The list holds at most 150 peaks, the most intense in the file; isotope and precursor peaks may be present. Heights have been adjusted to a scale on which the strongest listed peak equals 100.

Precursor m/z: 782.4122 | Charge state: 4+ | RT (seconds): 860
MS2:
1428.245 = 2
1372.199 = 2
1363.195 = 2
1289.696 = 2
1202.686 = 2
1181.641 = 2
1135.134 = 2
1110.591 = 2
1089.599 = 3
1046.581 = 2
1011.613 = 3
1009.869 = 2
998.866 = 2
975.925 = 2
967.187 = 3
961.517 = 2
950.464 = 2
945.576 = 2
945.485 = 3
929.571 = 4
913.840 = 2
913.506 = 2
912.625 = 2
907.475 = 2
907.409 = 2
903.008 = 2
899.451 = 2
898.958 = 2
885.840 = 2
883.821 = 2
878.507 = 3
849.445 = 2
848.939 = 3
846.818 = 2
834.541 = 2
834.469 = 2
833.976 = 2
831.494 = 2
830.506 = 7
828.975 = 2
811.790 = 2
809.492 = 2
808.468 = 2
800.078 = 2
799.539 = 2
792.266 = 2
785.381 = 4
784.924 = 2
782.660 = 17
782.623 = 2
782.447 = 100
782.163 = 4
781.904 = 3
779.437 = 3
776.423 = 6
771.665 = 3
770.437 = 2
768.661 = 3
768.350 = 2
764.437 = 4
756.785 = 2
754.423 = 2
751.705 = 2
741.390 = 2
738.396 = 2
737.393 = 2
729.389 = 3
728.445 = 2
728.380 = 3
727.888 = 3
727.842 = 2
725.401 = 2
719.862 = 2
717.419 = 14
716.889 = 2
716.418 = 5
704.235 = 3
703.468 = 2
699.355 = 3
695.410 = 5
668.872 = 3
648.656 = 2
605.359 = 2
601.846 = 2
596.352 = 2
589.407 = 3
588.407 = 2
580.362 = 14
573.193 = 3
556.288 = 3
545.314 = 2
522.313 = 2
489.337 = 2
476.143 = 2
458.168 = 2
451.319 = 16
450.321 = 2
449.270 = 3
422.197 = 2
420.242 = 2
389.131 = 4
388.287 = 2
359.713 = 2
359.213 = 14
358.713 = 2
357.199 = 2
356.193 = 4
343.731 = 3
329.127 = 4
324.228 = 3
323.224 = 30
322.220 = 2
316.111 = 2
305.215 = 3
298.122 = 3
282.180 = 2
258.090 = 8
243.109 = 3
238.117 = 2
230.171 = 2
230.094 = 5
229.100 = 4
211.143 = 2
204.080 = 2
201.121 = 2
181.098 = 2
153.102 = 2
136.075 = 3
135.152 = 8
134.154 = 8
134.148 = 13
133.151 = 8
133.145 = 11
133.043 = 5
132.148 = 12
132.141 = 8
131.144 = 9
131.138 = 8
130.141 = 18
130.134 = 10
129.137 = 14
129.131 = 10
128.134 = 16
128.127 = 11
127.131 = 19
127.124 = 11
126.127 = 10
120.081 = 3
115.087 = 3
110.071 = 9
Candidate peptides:
* (tmtpro)-MPC(cam)AEDYLSVVLNQLC(cam)VLHEK(tmtpro) (very high)
Mods: a TMTpro tag on the N-terminus, carbamidomethylation on C3, carbamidomethylation on C16 and a TMTpro tag on K21; Explained intensity: 45%; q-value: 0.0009; Protein match: Albumin (ALB, P02768); Species: Homo sapiens; Neutral mass: 3125.620 Da; Order not shown by the fragments: M1-S9, L12-Q14
Ion assignments: y1 at 451.319, y2 at 580.362, y3 at 717.419, y3++ at 359.213, y4 at 830.506, y5 at 929.571, y6 at 1089.599, y7 at 1202.686, y7++ at 601.846, y10++ at 779.437, y11++ at 828.975, y12++ at 878.507, y10-H2O++ at 770.437, y13-NH3++ at 913.506, int(AED) at 316.111, int(PC(cam)A) at 329.127, int(LNQ) at 356.193, int(PC(cam)AE) at 458.168, int(C(cam)AED) at 476.143, int(PC(cam)AED) at 573.193, Imm-H at 110.071, Imm-C(cam) at 133.043, Imm-Y at 136.075, cleaved tag at 305.215, tag reporter at 126.127, tag reporter at 127.124, tag reporter at 127.131, tag reporter at 128.127, tag reporter at 128.134, tag reporter at 129.131, tag reporter at 129.137, tag reporter at 130.134, tag reporter at 130.141, tag reporter at 131.138, tag reporter at 131.144, tag reporter at 132.141, tag reporter at 132.148, tag reporter at 133.145, tag reporter at 133.151, tag reporter at 134.148, tag reporter at 134.154, tag reporter at 135.152, int(LNQ) isotope at 357.199, y3++ isotope at 359.713

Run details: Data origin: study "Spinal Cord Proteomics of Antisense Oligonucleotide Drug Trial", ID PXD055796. Origin (species): Homo sapiens. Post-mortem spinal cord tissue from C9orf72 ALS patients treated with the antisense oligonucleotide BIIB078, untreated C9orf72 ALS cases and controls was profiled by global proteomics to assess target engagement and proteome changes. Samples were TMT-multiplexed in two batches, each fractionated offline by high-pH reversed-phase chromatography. The sample: run type: fraction series; material: spinal cord tissue; extract: high-pH reversed-phase peptide fraction; fraction: 24. Digestion: trypsin. Spectra were recorded on Orbitrap Astral using HCD fragmentation.